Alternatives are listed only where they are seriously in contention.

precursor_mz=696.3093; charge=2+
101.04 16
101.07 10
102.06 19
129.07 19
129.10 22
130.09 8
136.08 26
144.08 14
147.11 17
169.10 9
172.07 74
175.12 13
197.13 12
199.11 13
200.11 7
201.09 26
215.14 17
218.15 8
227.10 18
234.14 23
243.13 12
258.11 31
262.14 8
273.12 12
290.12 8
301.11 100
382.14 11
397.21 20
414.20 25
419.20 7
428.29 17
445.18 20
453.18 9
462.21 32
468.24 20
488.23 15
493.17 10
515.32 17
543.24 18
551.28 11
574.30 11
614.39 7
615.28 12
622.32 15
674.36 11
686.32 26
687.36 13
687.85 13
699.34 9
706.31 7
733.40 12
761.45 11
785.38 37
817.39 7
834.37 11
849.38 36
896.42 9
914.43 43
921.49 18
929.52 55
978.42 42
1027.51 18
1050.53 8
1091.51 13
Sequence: (carb)-GAEIEYAM(ox)AYSK 0.90
PTMs: carbamylation on the N-terminus and oxidation on M8 | Elemental formula: C60H90N14O22S | Precursor error: -2.5 ppm | Intensity explained: 61% | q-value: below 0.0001
Assigned peaks:
101.04 16 b1+
101.07 10 n/a
102.06 19 immonium E
129.07 19 n/a
129.10 22 y1-H2O+
130.09 8 y1-NH3+
136.08 26 immonium Y
144.08 14 a2+
147.11 17 y1+
169.10 9 n/a
172.07 74 b2+
175.12 13 n/a
197.13 12 n/a
199.11 13 n/a
200.11 7 n/a
201.09 26 AE internal
215.14 17 EI-CO internal
218.15 8 n/a
227.10 18 n/a
234.14 23 y2+
243.13 12 EI internal
258.11 31 n/a
262.14 8 n/a
273.12 12 a3+
290.12 8 AM(ox)A internal
301.11 100 b3+
382.14 11 YAM(ox) internal
397.21 20 y3+
414.20 25 b4+
419.20 7 n/a
428.29 17 n/a
445.18 20 n/a
453.18 9 YAM(ox)A internal
462.21 32 n/a
468.24 20 y4+
488.23 15 n/a
493.17 10 n/a
515.32 17 n/a
543.24 18 b5+
551.28 11 y5-CH4SO+
574.30 11 n/a
614.39 7 n/a
615.28 12 y5+
622.32 15 y6-CH4SO+
674.36 11 n/a
686.32 26 y6+
687.36 13 n/a
687.85 13 n/a
699.34 9 n/a
706.31 7 n/a
733.40 12 n/a
761.45 11 n/a
785.38 37 y7-CH4SO+
817.39 7 n/a
834.37 11 n/a
849.38 36 y7+
896.42 9 n/a
914.43 43 y8-CH4SO+
921.49 18 n/a
929.52 55 n/a
978.42 42 y8+
1027.51 18 y9-CH4SO+
1050.53 8 n/a
1091.51 13 y9+

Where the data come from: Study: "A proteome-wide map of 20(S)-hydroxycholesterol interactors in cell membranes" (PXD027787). Sample species: Mus musculus. Sample details: strain: NIH3T3; material: cell lysate; extract: biotinylated 20(S)-hydroxycholesterol probe pulldown. The protease here was trypsin. Fragment ions were generated by HCD.